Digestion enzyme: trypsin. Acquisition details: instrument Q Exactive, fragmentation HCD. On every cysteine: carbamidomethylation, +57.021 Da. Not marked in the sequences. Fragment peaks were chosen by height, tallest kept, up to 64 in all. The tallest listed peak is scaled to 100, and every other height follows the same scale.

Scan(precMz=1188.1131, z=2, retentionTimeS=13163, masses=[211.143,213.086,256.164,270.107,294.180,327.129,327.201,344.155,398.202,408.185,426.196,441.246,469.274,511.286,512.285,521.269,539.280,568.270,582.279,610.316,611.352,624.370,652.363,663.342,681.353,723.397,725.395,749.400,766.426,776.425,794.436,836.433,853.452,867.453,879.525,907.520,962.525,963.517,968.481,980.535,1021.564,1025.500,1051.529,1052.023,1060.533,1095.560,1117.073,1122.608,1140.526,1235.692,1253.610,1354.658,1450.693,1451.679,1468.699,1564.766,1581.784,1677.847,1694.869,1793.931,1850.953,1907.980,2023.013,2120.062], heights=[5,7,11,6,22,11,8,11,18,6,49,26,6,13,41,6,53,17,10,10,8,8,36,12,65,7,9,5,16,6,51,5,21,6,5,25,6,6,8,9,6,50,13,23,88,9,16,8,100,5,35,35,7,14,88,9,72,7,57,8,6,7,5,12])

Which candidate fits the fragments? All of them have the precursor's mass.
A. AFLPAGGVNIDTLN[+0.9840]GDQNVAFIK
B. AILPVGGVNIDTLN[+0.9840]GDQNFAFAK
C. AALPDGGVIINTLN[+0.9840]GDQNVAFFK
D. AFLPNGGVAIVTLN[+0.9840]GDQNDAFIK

(C)
Count of matched b and y ions: 1 for A, 0 for B, 28 for C and 0 for D.

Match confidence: firm
Fragment ions:
211.143: int. LP
213.086: int. PD
256.164: b3+
270.107: int. PDG
294.180: y2+
327.129: int. PDGG
327.201: int. GGVI
426.196: int. PDGGV
441.246: y3+
512.285: y4+
539.280: int. PDGGVI
611.352: y5+
663.342: b8-H2O+
681.353: b8+
725.395: y6+
776.425: b9-H2O+
794.436: b9+
836.433: y7-NH3+
853.452: y7+
879.525: a10+
907.520: b10+
968.481: y8+
1021.564: b11+
1025.500: y9+
1051.529: y20-H2O++
1052.023: y20-NH3++
1060.533: y20++
1117.073: y21++
1122.608: b12+
1140.526: y10+
1235.692: b13+
1253.610: y11+
1354.658: y12+
1450.693: y13-H2O+
1451.679: y13-NH3+
1468.699: y13+
1564.766: y14-NH3+
1581.784: y14+
1677.847: y15-NH3+
1694.869: y15+
1793.931: y16+
1850.953: y17+
1907.980: y18+
2023.013: y19+
2120.062: y20+